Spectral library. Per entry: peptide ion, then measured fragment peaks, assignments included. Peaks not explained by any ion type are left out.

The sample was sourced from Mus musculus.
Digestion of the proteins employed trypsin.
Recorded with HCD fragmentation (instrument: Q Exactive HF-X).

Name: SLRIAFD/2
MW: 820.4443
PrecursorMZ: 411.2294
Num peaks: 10
86.0969 23 immonium L/I
88.0397 11 immonium D
120.0809 100 immonium F
134.0443 34 y1
173.1284 30 a2
281.1136 13 y2
357.2243 13 b3
470.3090 7 b4
541.3422 30 b5
688.4131 5 b6
Probability correct: 0.98

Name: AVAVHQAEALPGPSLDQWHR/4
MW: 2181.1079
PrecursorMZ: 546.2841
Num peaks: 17
159.0917 21 immonium W
171.1128 19 b2
175.1187 34 y1
312.1779 16 y2
436.2296 10 int(AVHQ)
498.2607 13 y3
519.7610 47 y8²⁺
548.2715 35 y9²⁺
567.2762 10 int(PGPSLD)
596.7964 100 y10²⁺
626.3165 25 y4
806.4152 30 b8
877.4526 55 b9
941.4534 27 y7
1038.5057 17 y8
1095.5332 35 y9
1192.5931 20 y10
Probability correct: 0.99

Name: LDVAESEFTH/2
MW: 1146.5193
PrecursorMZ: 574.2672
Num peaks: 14
84.0451 10 immonium E-H2O
86.0969 100 immonium L/I
102.0551 12 immonium E
110.0716 34 immonium H
120.0809 96 immonium F
156.0766 32 y1
201.1229 24 a2
229.1179 41 b2
257.1235 25 y2
328.1853 13 b3
404.1935 12 y3
620.2643 15 y5
749.3060 14 y6
820.3443 21 y7
Probability correct: 0.99

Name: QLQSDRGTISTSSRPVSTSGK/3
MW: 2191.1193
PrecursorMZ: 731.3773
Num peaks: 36
186.1232 4 y2-H2O
197.1279 6 int(PV)
204.1338 12 y2
214.1546 11 a2
224.1397 3 b2-H2O
242.1499 6 b2
291.1664 6 y3
353.1836 2 b3-NH3
479.2456 4 y5
597.3064 3 y12²⁺
675.3648 6 y7
695.3701 3 y14-H2O²⁺
725.3779 54 precursor-H2O³⁺
725.7073 100 precursor-NH3³⁺
750.8776 2 b14-NH3²⁺
759.3886 5 b14²⁺
810.9361 6 y16²⁺
857.4459 3 b16²⁺
886.4382 3 b8
901.4664 3 y9-NH3
903.4519 4 y18-NH3²⁺
911.9604 7 y18²⁺
942.9758 3 b18-NH3²⁺
951.4866 5 b18²⁺
967.4869 6 y19-NH3²⁺
975.9968 18 y19²⁺
982.4904 3 b9-NH3
986.4988 4 b19-NH3²⁺
995.0019 10 b19²⁺
1005.5394 4 y10
1014.5025 3 b20-H2O²⁺
1015.0063 8 b20-NH3²⁺
1023.5149 15 b20²⁺
1032.5281 13 y20²⁺
1106.5717 3 y11
1193.6013 5 y12
Probability correct: 0.99